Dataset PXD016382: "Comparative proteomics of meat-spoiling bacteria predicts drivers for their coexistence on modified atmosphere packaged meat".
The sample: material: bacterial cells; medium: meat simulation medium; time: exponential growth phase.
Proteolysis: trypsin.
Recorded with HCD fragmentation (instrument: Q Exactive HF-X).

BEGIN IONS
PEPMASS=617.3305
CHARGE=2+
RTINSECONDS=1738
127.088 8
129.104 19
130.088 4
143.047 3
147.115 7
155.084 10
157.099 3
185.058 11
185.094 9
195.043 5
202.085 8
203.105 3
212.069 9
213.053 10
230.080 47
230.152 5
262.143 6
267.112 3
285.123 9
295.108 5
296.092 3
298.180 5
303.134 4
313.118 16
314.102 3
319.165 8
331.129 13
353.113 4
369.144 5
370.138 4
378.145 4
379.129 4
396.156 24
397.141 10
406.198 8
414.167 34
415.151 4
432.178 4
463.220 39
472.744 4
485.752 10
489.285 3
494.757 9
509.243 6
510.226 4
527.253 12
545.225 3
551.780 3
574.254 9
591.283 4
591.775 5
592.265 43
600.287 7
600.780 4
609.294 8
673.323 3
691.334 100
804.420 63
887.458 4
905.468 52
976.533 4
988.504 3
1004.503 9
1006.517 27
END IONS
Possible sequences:
1. TKNTEADVLDK	90%
Molecular formula: C51H88N14O21 | Precursor error: +17.5 ppm | Matched intensity: 4% | Backbone bonds with an ion: 3 of 10
Peak annotations:
1004.503,y9
147.115,y1
262.143,y2
230.152,b2
130.088,y1-NH3